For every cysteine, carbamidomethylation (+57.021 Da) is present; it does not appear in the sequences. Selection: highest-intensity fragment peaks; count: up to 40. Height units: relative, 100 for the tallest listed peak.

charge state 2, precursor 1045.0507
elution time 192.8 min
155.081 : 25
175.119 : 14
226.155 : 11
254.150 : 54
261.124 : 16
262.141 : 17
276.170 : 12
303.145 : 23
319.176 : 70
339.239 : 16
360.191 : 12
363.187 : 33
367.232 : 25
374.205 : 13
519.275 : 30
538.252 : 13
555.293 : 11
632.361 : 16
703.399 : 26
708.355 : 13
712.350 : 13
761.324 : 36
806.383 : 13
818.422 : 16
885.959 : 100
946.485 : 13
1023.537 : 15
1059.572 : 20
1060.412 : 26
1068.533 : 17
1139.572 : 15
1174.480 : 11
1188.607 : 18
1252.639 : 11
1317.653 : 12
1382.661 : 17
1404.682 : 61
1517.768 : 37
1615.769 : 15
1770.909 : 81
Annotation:
262.141 → y2
363.187 → y3
519.275 → y5
632.361 → y6
703.399 → y7
818.422 → y8
946.485 → y9
1059.572 → y10
1188.607 → y11
1317.653 → y12
1404.682 → y13
1517.768 → y14
1770.909 → y17
885.959 → y17²⁺
319.176 → b2
555.293 → b5-NH3
155.081 → internal PG
226.155 → internal KP
254.150 → internal PGV
367.232 → internal PGVI
Ranked matches:
- (+43.01)-FKPGVISEELQDALGVTDK	probable, 95%
Modified residues: carbamylation on the N-terminus | Theoretical neutral mass: 2088.0739 Da | Error: +6.2 ppm | Stretches of unproven order: F1-K2, P3-V5, G15-V16, D18-K19

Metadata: The sample comes from Homo sapiens. Sample conditions: strain: LoVo. Protease: trypsin. Frag. method: HCD.